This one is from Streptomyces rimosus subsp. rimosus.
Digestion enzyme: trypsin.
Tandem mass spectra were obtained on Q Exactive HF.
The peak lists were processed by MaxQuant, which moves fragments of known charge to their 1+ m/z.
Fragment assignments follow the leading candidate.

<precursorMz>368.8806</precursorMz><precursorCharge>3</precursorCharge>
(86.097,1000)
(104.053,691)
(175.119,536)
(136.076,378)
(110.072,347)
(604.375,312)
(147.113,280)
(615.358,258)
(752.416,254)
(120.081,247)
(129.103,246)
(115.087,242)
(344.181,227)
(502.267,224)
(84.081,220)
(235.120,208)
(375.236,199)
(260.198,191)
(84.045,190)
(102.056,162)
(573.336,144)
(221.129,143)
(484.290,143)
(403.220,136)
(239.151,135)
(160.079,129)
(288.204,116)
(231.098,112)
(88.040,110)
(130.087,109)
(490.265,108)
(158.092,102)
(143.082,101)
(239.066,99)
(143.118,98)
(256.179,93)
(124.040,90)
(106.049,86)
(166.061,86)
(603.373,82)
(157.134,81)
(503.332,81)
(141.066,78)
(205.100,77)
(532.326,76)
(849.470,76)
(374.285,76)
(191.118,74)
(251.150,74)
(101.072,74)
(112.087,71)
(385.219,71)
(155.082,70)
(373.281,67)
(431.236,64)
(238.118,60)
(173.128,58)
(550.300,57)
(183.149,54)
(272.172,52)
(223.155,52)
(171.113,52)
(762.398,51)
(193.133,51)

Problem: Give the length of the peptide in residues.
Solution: Length: 12 residues.

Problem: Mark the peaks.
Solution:
  175.12 y1
  431.24 y5
  615.36 y7
  752.42 y8
  849.47 y9
  143.08 b2
  158.09 y1-NH3
  115.09 a2
  86.10 imm. L/I
  110.07 imm. H
  112.09 imm. R-NH3

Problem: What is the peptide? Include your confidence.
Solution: AALPHLAAAGGR (secure)